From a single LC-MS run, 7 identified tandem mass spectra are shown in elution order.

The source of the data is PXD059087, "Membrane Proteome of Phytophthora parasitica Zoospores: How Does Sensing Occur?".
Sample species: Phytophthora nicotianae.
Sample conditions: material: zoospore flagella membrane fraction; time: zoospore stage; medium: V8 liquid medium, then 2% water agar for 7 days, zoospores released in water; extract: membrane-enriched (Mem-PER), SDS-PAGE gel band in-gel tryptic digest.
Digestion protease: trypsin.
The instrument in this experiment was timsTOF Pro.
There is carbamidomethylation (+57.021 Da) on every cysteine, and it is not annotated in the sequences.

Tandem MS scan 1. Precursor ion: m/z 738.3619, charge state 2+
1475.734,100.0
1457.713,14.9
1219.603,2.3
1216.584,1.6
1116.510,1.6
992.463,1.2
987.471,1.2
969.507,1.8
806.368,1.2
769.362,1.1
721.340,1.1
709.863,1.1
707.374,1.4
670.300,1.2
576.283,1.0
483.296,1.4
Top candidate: GPSGHAYVFAEVNK (probable, 90%)
Modifications: none
Share of listed intensity explained: 82%
Measured neutral mass: 1474.709 Da
Stretches of unproven order: P2-A6, F9-A10, V12-K14
Peaks accounted for: 707.374 (y6) | 969.507 (y8) | 709.863 (y13++) | 670.300 (b7) | 769.362 (b8) | 987.471 (b10) | 1116.510 (b11) | 1475.734 (precursor)

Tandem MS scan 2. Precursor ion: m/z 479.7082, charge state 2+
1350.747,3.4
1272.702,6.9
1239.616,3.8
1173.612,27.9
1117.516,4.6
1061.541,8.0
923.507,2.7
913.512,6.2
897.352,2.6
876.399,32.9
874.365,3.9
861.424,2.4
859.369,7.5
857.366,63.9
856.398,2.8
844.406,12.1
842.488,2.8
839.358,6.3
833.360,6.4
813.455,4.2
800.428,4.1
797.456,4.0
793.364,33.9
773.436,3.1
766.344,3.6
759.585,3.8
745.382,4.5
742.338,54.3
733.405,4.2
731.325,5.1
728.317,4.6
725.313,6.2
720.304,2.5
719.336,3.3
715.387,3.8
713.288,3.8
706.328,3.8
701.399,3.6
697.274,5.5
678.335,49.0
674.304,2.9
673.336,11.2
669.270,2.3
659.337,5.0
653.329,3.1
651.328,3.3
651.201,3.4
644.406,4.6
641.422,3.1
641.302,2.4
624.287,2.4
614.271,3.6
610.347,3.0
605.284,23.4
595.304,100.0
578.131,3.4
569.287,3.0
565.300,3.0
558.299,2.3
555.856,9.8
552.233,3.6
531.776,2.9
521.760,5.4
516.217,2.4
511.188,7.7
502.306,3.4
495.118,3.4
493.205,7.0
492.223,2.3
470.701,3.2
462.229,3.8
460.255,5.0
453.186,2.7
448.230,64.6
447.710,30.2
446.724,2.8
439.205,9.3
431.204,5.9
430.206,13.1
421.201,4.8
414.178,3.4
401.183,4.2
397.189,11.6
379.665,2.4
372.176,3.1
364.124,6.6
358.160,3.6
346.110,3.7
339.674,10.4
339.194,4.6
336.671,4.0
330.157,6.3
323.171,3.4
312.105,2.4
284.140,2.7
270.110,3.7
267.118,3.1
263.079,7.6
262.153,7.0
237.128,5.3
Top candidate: TDM[Oxidation]FWSR (secure, 99%)
Modifications: oxidation on M3
Share of listed intensity explained: 45%
Measured neutral mass: 957.402 Da
Stretches of unproven order: S6-R7
Peaks accounted for: 262.153 (y2) | 448.230 (y3) | 595.304 (y4) | 742.338 (y5) | 857.366 (y6) | 364.124 (b3) | 511.188 (b4) | 697.274 (b5) | 431.204 (y3-NH3) | 725.313 (y5-NH3) | 793.364 (y6-CH4SO) | 839.358 (y6-H2O) | 346.110 (b3-H2O) | 720.304 (b6-CH4SO) | 669.270 (a5) | 447.710 (precursor-CH4SO++) | 470.701 (precursor-H2O++)

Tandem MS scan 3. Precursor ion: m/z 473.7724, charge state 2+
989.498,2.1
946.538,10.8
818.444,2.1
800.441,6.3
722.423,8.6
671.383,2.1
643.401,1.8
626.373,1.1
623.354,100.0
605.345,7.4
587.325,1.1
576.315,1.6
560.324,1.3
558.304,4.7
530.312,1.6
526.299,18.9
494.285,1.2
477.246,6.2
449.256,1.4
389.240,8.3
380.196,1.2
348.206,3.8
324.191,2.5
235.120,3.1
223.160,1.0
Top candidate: [Gln->pyro-Glu]-QLVPHLEK (secure, 99%)
Modifications: cyclisation to pyroglutamate on the N-terminus
Share of listed intensity explained: 93%
Measured neutral mass: 945.530 Da
Stretches of unproven order: Q1-L2
Peaks accounted for: 389.240 (y3) | 526.299 (y4) | 623.354 (y5) | 722.423 (y6) | 324.191 (b3) | 558.304 (b5) | 671.383 (b6) | 800.441 (b7) | 605.345 (y5-H2O) | 530.312 (a5) | 946.538 (precursor) | 235.120 (internal-PH) | 348.206 (internal-PHL) | 380.196 (internal-HLE) | 477.246 (internal-PHLE)

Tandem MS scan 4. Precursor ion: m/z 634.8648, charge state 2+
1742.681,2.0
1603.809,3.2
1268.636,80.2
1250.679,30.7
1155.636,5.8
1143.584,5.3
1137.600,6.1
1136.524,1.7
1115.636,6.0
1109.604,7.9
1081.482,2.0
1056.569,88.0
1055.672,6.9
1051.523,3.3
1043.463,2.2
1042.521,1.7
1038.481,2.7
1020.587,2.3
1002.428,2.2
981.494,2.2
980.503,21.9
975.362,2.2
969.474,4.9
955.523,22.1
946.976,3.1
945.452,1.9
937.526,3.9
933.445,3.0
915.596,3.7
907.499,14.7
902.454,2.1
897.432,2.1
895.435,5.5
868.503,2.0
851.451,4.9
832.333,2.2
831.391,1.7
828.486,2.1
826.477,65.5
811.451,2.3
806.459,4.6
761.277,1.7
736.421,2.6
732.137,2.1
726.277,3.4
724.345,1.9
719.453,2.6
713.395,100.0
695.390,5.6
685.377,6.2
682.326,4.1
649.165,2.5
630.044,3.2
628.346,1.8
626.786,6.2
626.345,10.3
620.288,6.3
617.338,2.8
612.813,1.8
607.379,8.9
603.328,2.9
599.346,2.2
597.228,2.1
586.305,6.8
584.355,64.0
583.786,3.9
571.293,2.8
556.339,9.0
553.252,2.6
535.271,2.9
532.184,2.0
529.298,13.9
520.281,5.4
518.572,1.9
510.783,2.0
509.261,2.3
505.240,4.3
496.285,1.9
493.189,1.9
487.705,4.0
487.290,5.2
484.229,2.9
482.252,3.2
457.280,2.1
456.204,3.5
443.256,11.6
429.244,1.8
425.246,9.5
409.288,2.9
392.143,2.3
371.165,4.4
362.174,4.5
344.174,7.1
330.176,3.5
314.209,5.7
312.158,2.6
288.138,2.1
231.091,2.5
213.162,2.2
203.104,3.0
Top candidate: LVTEIEPLQAR (secure, 99%)
Modifications: none
Share of listed intensity explained: 50%
Measured neutral mass: 1267.715 Da
Stretches of unproven order: L8-R11
Peaks accounted for: 487.290 (y4) | 584.355 (y5) | 713.395 (y6) | 826.477 (y7) | 955.523 (y8) | 1056.569 (y9) | 1155.636 (y10) | 213.162 (b2) | 314.209 (b3) | 443.256 (b4) | 556.339 (b5) | 685.377 (b6) | 695.390 (y6-H2O) | 937.526 (y8-H2O) | 520.281 (y9-NH3++) | 425.246 (b4-H2O) | 626.345 (precursor-NH3++)
Further peaks fit a co-eluting peptide: M[Oxidation]TITTAQFALR, charge 2, m/z 634.84; its peaks: 362.174 (b3) | 806.459 (y7) | 907.499 (y8) | 1020.587 (y9)

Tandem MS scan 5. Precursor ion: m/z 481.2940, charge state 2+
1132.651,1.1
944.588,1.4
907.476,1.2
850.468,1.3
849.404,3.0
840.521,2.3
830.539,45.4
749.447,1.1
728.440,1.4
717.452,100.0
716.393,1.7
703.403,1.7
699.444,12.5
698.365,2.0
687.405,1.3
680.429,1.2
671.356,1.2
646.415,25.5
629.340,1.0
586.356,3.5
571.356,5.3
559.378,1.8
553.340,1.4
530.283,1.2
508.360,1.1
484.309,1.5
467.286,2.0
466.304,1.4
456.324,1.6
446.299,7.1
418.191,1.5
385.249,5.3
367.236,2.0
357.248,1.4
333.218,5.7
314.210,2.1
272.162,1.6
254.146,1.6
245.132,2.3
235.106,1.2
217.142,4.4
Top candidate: MLASILVSK (secure, 99%)
Modifications: none
Share of listed intensity explained: 78%
Measured neutral mass: 960.573 Da
Stretches of unproven order: S8-K9
Peaks accounted for: 333.218 (y3) | 446.299 (y4) | 559.378 (y5) | 646.415 (y6) | 717.452 (y7) | 830.539 (y8) | 245.132 (b2) | 728.440 (b7) | 699.444 (y7-H2O) | 272.162 (internal-LAS) | 314.210 (internal-SIL)

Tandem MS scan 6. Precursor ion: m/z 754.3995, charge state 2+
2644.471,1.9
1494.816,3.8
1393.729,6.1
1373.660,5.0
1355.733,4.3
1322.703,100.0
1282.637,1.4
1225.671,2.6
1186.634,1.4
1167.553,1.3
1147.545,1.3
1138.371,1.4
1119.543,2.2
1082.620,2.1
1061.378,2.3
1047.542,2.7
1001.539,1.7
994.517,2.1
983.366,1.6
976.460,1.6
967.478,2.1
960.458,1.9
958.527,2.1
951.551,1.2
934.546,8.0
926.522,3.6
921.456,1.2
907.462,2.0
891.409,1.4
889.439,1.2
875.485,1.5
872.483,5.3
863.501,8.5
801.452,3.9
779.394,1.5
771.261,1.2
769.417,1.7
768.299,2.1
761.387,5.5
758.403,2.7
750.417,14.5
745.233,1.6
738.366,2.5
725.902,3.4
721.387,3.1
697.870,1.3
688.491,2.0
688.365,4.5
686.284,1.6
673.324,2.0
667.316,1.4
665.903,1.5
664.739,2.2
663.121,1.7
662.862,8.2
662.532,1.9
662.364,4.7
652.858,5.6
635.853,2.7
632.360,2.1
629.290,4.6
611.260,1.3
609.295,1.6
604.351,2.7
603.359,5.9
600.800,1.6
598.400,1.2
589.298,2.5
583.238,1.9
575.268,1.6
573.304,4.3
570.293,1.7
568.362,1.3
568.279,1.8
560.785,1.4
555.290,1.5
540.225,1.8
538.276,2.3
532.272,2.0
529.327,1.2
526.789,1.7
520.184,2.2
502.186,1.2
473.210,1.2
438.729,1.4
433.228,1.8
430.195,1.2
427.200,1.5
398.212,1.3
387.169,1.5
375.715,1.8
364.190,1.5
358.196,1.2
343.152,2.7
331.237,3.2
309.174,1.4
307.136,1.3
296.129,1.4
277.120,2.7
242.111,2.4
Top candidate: NAPGSFALFGGSALAK (secure, 99%)
Modifications: none
Share of listed intensity explained: 48%
Measured neutral mass: 1506.784 Da
Stretches of unproven order: G4-S5, G10-A13, L14-K16
Peaks accounted for: 331.237 (y3) | 603.359 (y7) | 750.417 (y8) | 375.715 (y8++) | 863.501 (y9) | 934.546 (y10) | 1225.671 (y13) | 1322.703 (y14) | 1393.729 (y15) | 427.200 (b5) | 758.403 (b8) | 652.858 (y14-H2O++) | 688.365 (y15-H2O++) | 573.304 (internal-PGSFAL)

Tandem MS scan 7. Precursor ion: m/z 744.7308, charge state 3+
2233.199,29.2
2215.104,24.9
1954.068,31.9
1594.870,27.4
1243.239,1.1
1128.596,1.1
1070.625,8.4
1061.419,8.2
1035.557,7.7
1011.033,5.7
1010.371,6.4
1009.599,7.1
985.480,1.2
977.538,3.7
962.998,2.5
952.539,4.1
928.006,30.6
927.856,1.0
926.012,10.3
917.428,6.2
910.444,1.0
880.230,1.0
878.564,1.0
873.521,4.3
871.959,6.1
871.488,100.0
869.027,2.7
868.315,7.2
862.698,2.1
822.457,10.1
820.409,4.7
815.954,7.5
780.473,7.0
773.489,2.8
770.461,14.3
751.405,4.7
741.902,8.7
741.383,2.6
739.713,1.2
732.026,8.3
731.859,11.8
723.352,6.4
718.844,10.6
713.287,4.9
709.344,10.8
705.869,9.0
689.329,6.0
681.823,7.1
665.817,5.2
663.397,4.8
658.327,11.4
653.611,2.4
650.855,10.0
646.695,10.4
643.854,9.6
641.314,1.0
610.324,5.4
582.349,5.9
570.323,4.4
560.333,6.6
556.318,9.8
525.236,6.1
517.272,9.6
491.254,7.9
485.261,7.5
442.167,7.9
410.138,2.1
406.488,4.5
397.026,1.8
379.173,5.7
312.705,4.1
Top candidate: YDVLFLASHDEATPIGLVGSK (probable, 90%)
Modifications: none
Share of listed intensity explained: 22%
Measured neutral mass: 2231.171 Da
Stretches of unproven order: Y1-D2, S8-T13, P14-I15, G16-K21
Peaks accounted for: 560.333 (y6) | 705.869 (y14++) | 741.383 (y15++) | 1594.870 (y16) | 928.006 (y18++) | 1954.068 (y19) | 977.538 (y19++) | 491.254 (b4) | 751.405 (b6) | 731.859 (b13++)